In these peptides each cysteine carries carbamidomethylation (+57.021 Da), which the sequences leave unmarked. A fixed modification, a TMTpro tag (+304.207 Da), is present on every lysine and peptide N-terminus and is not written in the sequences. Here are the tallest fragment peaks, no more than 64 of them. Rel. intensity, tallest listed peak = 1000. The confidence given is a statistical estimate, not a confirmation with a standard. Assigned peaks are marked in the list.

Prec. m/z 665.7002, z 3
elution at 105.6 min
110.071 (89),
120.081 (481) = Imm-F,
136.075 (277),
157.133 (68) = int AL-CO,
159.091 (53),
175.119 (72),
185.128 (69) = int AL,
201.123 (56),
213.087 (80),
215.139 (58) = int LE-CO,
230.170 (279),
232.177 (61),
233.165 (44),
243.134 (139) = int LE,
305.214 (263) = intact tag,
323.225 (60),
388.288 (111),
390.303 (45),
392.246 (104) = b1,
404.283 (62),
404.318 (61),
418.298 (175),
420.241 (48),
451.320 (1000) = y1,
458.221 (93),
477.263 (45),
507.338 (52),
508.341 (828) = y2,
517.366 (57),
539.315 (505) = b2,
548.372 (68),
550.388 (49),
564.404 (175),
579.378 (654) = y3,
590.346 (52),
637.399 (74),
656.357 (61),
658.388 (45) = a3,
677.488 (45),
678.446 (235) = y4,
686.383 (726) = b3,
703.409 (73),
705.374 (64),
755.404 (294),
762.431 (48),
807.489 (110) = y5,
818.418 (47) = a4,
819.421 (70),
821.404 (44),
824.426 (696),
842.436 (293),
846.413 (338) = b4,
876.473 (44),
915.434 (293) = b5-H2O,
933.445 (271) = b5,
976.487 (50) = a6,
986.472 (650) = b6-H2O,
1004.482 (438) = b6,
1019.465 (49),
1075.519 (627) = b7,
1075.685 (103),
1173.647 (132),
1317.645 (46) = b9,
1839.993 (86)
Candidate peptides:
* SFFCSAALEVAGK (0.99)
Modifications: only the fixed ones; Calculated monoisotopic mass: 1994.0792 Da; Precursor mass error: -0.2 ppm; Intensity explained: 65%; Bond coverage: 12 of 12; Protein: Intercellular adhesion molecule 1 (Icam1, P13597); Location: 371-383; Taxon: Mus musculus; Residues the ladder does not order: none

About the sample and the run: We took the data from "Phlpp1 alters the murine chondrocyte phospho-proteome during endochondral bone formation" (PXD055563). This one is from Mus musculus. Conditions of this sample: material: chondrocytes; extract: total protein (unenriched); fraction: 04. Digested with trypsin. Acquisition was done on Orbitrap Fusion Lumos.